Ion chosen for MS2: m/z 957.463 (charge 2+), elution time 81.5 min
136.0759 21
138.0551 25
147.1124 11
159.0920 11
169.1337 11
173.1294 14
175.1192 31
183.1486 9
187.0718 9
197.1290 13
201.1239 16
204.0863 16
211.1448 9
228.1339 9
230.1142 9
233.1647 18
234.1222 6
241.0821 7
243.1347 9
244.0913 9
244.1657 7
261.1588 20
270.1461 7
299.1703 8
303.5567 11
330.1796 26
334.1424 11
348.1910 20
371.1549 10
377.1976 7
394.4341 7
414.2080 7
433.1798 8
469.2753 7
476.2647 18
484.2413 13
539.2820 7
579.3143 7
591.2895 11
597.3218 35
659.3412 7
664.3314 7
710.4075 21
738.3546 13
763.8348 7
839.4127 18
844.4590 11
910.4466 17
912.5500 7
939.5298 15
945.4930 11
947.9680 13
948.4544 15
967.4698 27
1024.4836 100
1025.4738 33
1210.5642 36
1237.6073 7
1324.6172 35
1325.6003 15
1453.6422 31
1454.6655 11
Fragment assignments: 175.1192: y1 +R, 377.1976: y3 +AM, 476.2647: y4 +V, 591.2895: y5 +D, 738.3546: y6 +F, 839.4127: y7 +T, 910.4466: y8 +A, 967.4698: y9 +G, 484.2413: y9++, 1024.4836: y10 +G, 1210.5642: y11 +W, 1324.6172: y12 +N, 1453.6422: y13 +E, 261.1588: b2 +LF, 348.1910: b3 +S, 330.1796: b3-H2O, 233.1647: a2, 948.4544: precursor-H2O++, 173.1294: internal SI-CO, 201.1239: internal SI, 230.1142: internal GAT, 243.1347: internal IE, 244.0913: internal EN, 159.0920: imm. W
Best hit: LFSIENWGGATFDVAMR 0.99
Modified residues: none | Elemental formula: C87H128N22O25S | Calculated monoisotopic mass: 1912.9142 Da | Protein match: Pyruvate carboxylase, mitochondrial (PC, Q29RK2) | Location: 601-617 | Protein's organism: Bos taurus

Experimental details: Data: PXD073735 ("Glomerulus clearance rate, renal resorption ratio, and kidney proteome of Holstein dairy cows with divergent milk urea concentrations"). Derived from Bos taurus. Recorded for this sample: strain: German Holstein; material: kidney cortex and medulla; medium: total mixed ration, 15% crude protein. Peptides were generated by digestion with trypsin. Instrument: Q Exactive HF.